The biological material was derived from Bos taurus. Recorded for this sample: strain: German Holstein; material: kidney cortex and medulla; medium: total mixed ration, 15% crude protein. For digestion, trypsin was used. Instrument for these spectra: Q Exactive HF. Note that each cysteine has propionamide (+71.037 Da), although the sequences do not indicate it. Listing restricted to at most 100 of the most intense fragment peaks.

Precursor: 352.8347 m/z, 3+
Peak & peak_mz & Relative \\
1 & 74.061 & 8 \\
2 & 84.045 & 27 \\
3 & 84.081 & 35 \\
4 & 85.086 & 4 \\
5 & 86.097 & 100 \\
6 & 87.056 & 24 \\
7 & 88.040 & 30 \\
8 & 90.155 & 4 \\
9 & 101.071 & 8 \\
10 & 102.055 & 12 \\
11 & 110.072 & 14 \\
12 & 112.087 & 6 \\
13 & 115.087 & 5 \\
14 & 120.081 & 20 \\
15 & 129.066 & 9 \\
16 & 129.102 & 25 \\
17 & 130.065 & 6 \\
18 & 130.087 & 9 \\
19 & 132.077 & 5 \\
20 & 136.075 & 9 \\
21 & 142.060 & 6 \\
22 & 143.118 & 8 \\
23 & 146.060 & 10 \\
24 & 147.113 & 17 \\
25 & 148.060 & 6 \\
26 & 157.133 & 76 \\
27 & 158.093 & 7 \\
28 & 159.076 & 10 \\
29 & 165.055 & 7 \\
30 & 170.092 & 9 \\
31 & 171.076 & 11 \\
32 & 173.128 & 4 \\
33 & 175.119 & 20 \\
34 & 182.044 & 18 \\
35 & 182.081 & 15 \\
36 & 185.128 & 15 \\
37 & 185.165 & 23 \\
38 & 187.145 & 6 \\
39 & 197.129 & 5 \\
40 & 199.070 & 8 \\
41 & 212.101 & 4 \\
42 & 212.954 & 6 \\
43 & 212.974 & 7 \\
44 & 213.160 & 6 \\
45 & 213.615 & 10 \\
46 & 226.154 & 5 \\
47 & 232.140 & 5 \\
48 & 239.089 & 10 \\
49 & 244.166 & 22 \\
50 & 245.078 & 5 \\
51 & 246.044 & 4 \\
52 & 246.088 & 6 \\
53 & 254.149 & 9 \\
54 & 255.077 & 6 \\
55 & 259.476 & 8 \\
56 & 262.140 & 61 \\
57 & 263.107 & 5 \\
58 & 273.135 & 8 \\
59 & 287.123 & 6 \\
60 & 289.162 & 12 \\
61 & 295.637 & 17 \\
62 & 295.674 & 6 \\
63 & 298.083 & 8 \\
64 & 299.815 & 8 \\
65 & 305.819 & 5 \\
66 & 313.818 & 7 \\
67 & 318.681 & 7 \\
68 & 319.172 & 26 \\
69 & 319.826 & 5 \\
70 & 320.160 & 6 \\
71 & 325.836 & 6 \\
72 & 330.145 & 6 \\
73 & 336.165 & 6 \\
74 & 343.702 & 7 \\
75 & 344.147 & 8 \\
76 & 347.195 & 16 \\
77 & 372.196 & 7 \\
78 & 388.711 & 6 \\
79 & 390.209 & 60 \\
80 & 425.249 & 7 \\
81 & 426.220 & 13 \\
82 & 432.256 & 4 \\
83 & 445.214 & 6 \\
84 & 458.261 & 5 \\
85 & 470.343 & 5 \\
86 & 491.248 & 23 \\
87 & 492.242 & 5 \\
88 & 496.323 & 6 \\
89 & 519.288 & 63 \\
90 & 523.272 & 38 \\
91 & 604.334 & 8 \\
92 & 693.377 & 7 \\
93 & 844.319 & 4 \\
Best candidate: DM(ox)TGLPHNR - secure
Modifications: oxidation on M2 | Formula: C42H69N15O15S | Mass error: +0.4 ppm | Bond coverage: 6 of 8 | Protein's organism: Bos taurus | Measured neutral mass: 1055.482 Da
Annotation:
ion	m/z
imm T	74.061
imm L/I	86.097
imm N	87.056
a1	88.040
imm H	110.072
imm R-17	112.087
y1-17	158.093
y1	175.119
b2-64	199.070
y3^2+	213.615
y4^2+	262.140
y2	289.162
y5^2+	318.681
y6^2+	347.195
y7-18^2+	388.711
y3	426.220
y4	523.272
y6	693.377